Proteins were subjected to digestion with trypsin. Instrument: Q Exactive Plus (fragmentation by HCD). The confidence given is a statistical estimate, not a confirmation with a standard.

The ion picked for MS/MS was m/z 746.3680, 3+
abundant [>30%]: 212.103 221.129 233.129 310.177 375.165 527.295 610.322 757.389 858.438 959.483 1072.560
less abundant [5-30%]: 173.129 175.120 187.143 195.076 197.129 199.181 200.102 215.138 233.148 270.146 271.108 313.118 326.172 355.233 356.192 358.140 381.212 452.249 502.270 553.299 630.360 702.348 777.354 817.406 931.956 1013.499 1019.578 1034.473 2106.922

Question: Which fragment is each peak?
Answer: 187.14 [internal LT-CO], 195.08 [b(2)-NH3], 197.13 [internal LT-H2O], 212.10 [b(2)], 215.14 [internal LT], 310.18 [y(2)], 358.14 [b(3)-NH3], 375.17 [b(3)], 381.21 [y(3)], 452.25 [y(4)], 502.27 [internal IKEM], 553.30 [y(5)], 610.32 [y(6)], 757.39 [y(7)], 777.35 [b(7)], 858.44 [y(8)], 931.96 [y(17) 2+], 959.48 [y(9)], 1013.50 [y(18) 2+], 1034.47 [b(9)], 1072.56 [y(10)]

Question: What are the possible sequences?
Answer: NPYSDSIKEMLTTFGTAAYK
Probability: 0.99